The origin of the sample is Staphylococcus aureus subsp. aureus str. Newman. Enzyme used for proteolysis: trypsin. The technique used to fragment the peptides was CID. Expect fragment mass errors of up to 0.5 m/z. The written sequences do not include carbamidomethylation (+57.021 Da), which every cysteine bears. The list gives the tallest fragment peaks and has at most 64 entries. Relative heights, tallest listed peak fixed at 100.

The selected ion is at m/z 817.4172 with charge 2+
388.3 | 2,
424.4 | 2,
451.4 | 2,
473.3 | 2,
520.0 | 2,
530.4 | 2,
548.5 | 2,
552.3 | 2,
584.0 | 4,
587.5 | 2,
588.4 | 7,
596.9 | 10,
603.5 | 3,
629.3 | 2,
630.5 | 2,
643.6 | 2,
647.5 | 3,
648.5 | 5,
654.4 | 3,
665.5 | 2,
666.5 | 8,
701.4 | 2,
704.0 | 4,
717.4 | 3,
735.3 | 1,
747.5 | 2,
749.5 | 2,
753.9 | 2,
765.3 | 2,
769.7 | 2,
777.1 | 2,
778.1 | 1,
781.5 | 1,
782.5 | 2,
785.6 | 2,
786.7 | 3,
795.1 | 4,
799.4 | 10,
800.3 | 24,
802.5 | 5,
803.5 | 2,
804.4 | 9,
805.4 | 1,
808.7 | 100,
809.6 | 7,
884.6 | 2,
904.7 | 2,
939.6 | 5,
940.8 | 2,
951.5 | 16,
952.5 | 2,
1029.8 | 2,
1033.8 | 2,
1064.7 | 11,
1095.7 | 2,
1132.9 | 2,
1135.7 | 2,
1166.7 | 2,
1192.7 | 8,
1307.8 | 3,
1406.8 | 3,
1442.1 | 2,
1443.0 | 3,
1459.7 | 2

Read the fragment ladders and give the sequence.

Precursor m/z 817.4172 at 2+ works out to 1632.820 Da neutral mass.

y series read C-terminus first; origin at water plus a proton (19.018):
y? 451.4: +432.4 = a stretch that the mass alone does not identify
y? 588.4: +137.0 = H
y? 717.4: +129.0 = E
y? 804.4: +87.0 = S
y? 951.5: +147.1 = F
y? 1064.7: +113.2 = L/I
y? 1192.7: +128.0 = K/Q
y? 1307.8: +115.1 = D
y? 1406.8: +99.0 = V
Subtracting the last y ion from MH+: 227.0 = a gap that may be A + R, or K/Q + V, or L/I + N (this step gives no order)

So far the sequence reads [227.0 Da]VD(K/Q)LFSEH[432.4 Da], with masses in place of the unread parts. L = Leu or Ile.

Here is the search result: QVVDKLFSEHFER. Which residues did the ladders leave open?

- QV: calculated 227.127, observed 227.0
- FER: calculated 432.212, observed 432.4
The whole peptide comes to 1632.826 Da, against 1632.820 measured.

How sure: 0.99
Explained peaks:
424.4  b4-H2O
451.4  y3
588.4  y4
596.9  y9++
654.4  y10++
666.5  b6-NH3
704.0  y11++
717.4  y5
802.5  a7
804.4  y6
805.4  y6 isotope
808.7  precursor-H2O++
951.5  y7
952.5  y7 isotope
1064.7  y8
1192.7  y9
1307.8  y10
1406.8  y11